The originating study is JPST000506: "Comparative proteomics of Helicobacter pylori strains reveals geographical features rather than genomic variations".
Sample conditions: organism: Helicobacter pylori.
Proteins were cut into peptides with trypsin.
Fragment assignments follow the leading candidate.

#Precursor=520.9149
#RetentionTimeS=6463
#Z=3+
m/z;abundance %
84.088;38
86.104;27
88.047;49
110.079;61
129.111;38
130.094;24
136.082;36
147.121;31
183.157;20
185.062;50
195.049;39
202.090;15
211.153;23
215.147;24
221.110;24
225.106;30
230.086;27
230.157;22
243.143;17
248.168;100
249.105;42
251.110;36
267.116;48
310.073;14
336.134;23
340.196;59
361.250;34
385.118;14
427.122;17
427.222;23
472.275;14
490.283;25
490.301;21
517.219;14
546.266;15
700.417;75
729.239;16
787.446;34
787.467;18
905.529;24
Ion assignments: 700.417 y6, 361.250 y3, 787.446 y7, 490.283 y4, 472.275 y4-H2O
Top candidate: DNDYEHSPLEITK
Conf.: high
PTMs: none | Elemental formula: C67H101N17O26 | Calculated monoisotopic mass: 1559.7104 Da | Error: +8.0 ppm | Share of listed intensity explained: 14% | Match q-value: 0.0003 | Order not fixed by the main ion series: D1-H6, P8-L9, I11-K13